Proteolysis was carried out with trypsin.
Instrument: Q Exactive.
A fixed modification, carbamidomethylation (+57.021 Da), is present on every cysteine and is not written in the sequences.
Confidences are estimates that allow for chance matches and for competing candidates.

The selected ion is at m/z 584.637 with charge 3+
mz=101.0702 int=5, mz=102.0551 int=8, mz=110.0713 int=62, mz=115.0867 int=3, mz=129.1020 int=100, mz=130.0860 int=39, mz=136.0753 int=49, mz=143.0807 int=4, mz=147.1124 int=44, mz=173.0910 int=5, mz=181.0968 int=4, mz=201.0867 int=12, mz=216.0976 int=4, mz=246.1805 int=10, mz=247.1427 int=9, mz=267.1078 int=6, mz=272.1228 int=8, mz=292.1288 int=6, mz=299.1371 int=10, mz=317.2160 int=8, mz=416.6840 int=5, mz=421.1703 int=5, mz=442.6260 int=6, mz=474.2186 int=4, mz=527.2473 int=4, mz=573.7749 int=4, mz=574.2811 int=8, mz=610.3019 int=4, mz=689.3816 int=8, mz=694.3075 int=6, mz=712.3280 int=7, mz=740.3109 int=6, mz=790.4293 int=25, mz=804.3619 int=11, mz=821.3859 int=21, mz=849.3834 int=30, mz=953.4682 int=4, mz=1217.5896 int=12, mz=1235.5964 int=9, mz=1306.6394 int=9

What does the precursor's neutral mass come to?
1750.889 Da, which is the difference m/z − 1.00728 multiplied by 3.

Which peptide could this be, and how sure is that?
#1 KYYQEHLTTAAEAVK (prob. 99%)

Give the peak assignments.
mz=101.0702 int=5 Q immonium, mz=102.0551 int=8 E immonium, mz=110.0713 int=62 H immonium, mz=115.0867 int=3 internal AA-CO, mz=129.1020 int=100 y1-H2O, mz=130.0860 int=39 y1-NH3, mz=136.0753 int=49 Y immonium, mz=143.0807 int=4 internal AA, mz=147.1124 int=44 y1, mz=173.0910 int=5 internal TA, mz=181.0968 int=4 ?, mz=201.0867 int=12 internal AE, mz=216.0976 int=4 ?, mz=246.1805 int=10 y2, mz=247.1427 int=9 ?, mz=267.1078 int=6 internal EH, mz=272.1228 int=8 internal AAE, mz=292.1288 int=6 internal YQ, mz=299.1371 int=10 ?, mz=317.2160 int=8 y3, mz=416.6840 int=5 b6-NH3^2+, mz=421.1703 int=5 internal YQE, mz=442.6260 int=6 ?, mz=474.2186 int=4 ?, mz=527.2473 int=4 ?, mz=573.7749 int=4 b9-H2O^2+, mz=574.2811 int=8 ?, mz=610.3019 int=4 ?, mz=689.3816 int=8 y7, mz=694.3075 int=6 ?, mz=712.3280 int=7 b5, mz=740.3109 int=6 ?, mz=790.4293 int=25 y8, mz=804.3619 int=11 ?, mz=821.3859 int=21 a6, mz=849.3834 int=30 b6, mz=953.4682 int=4 ?, mz=1217.5896 int=12 b10-H2O, mz=1235.5964 int=9 b10, mz=1306.6394 int=9 b11

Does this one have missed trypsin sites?
Number missed: 1, directly after K1.

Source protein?
4-hydroxybutyrate CoA-transferase (HMPREF9195_01873, A0AA87NTL5, Treponema medium), residues 6 to 20.